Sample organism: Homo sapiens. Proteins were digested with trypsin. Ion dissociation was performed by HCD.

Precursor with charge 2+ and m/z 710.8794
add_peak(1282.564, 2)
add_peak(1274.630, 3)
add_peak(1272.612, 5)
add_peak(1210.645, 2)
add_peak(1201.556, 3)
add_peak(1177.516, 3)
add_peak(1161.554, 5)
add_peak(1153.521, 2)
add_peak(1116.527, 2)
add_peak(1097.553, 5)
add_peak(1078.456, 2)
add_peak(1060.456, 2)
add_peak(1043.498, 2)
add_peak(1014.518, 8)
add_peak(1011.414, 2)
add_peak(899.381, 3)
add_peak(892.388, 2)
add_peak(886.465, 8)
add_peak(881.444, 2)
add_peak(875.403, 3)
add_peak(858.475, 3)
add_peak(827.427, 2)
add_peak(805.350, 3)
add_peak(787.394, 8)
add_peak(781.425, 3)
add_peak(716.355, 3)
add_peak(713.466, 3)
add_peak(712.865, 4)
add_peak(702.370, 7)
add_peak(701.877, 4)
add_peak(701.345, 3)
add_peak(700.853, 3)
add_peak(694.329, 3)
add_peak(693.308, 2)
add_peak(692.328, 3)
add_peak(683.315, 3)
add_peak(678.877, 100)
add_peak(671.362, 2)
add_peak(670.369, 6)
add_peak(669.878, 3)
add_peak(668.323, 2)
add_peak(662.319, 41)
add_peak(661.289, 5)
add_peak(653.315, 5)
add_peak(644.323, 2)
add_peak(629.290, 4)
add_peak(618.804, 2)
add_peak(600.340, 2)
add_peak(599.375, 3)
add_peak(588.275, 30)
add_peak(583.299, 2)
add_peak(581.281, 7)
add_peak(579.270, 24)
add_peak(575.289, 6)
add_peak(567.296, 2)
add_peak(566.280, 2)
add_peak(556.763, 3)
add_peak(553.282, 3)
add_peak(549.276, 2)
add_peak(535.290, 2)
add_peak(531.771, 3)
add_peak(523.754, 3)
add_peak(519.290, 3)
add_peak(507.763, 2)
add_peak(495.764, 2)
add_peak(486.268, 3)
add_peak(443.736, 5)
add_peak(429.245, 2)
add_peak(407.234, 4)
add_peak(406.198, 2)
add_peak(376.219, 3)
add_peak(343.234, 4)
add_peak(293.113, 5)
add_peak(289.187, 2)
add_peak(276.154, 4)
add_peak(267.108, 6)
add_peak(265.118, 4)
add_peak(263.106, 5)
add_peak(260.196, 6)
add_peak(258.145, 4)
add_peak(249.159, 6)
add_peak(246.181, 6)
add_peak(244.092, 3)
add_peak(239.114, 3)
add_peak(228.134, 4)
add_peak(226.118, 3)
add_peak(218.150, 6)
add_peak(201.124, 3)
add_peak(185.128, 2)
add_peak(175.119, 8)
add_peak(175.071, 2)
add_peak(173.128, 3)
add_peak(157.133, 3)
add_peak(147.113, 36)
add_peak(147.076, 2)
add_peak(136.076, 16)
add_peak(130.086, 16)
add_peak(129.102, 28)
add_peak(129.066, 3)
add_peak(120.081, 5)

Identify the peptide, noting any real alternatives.
1. RTVETEAVQM(+15.99)LK (prob. 0.99)

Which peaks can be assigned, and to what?
129.102,y1-H2O
130.086,y1-NH3
147.113,y1
260.196,y2
343.234,y3-CH4SO
407.234,y3
443.736,b8++
486.268,b4
507.763,b9++
535.290,y4
581.281,b10++
678.877,p-CH4SO++
701.877,p-H2O++
702.370,p-NH3++
716.355,b6
787.394,b7
886.465,b8
1014.518,b9
1097.553,b10-CH4SO
1161.554,b10
1210.645,b11-CH4SO
1274.630,b11
Another precursor seems to contribute: ALEDRLESESAAK (2+), giving b2 185.128, y2 218.150, y3 289.187, y4 376.219, b7 827.427, b9 1043.498, b12 1272.612